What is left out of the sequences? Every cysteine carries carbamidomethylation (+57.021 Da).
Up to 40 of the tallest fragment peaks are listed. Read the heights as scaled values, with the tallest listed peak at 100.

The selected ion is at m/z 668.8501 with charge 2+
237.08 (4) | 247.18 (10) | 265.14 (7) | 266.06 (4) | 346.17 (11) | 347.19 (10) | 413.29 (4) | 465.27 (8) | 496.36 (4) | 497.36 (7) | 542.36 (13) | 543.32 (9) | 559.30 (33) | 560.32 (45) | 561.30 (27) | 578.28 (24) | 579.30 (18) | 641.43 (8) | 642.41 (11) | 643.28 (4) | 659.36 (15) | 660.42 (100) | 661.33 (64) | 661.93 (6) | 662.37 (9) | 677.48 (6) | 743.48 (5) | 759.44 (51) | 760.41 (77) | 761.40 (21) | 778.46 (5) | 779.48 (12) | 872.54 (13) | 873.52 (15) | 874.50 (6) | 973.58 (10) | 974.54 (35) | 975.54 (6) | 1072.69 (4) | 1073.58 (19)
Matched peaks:
760.41  b7-H2O
759.44  y7
560.32  b5-H2O
559.30  y5
578.28  b5
761.40  b7-H2O isotope
659.36  b6-H2O
872.54  y8
542.36  y5-NH3
346.17  b3-H2O
642.41  y6-H2O
247.18  b2-H2O
973.58  y9
465.27  b4
265.14  b2
677.48  b6
778.46  b7
1072.69  y10
237.08  a2
Sequence: YTVTLVTPEGEK (0.99)
Chemical formula: C60H97N13O21
Calculated monoisotopic mass: 1335.6922 Da
Precursor mass error: -4.9 ppm
Share of listed intensity explained: 50%
Bonds covered: 6 of 11
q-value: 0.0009
Protein: Ferredoxin (AB1Y20_021597, A0AB34JKM0)
Taxon: Prymnesium parvum
Observed mass: 1335.686 Da

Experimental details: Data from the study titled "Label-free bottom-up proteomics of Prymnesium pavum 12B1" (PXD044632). The sample material stems from Prymnesium parvum. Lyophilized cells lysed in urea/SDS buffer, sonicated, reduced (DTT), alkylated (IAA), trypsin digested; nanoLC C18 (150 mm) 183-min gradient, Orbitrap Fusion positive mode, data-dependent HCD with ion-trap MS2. Protease used: trypsin. Peptides were fragmented with CID and the spectra were recorded on Orbitrap Fusion. Fragments were measured at unit resolution, so match them within 0.5 m/z.